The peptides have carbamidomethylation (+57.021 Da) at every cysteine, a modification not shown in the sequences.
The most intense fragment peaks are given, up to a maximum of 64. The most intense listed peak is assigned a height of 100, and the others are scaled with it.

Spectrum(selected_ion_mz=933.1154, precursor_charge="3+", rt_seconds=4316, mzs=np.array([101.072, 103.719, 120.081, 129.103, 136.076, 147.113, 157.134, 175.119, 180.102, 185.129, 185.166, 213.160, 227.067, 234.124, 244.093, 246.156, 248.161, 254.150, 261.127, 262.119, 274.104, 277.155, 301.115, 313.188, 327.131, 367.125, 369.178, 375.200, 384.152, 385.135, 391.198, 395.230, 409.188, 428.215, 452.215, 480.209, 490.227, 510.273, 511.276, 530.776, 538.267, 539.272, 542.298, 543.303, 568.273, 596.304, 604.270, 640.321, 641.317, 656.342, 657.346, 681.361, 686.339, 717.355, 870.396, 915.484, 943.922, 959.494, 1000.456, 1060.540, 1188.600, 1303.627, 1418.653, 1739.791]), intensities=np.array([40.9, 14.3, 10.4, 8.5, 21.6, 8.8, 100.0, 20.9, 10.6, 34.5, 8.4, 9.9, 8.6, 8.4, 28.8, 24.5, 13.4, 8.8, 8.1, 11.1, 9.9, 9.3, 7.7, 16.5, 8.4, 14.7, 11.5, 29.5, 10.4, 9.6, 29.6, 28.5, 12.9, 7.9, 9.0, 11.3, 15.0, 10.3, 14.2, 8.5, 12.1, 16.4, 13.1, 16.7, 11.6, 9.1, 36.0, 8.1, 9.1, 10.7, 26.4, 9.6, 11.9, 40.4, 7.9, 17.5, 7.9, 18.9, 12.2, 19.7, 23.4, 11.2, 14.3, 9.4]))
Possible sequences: {"AIQDGTIVLM(ox)GTYDDGATK(gg)LNDEAR": 0.99}
Precursor error: +0.3 ppm | Cleavages seen: 17 of 24 | Taxon: Homo sapiens | Observed mass: 2796.324 Da
Fragment assignments:
101.07: Imm-Q
136.08: Imm-Y
157.13: a2
175.12: y1
185.13: b2
185.17: int. IV-CO
213.16: int. IV
244.09: int. QD
246.16: y2
261.13: int. LM(ox)
274.10: int. DGT
301.12: int. QDG
313.19: b3
375.20: y3
428.22: b4
490.23: y4
530.78: y8 2+
568.27: b6-H2O
604.27: y5
681.36: b7-H2O
717.36: y6
870.40: y15 2+
943.92: y16 2+
959.49: y7
1000.46: y17 2+
1060.54: y8
1188.60: y10
1303.63: y11
1418.65: y12
1739.79: y15

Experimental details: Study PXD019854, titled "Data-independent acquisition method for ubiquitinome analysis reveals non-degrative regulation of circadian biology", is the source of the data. The material is from Homo sapiens. Sample conditions: strain: U2OS; material: cells; treatment: MG132 (proteasome inhibitor); dose: 10 µM; time: 4 h; medium: DMEM with 10% fetal bovine serum; extract: diGly (K-ε-GG) antibody enrichment; fraction: pool P1. The proteins underwent trypsin digestion. Mass spectrometer Q Exactive, fragmentation HCD.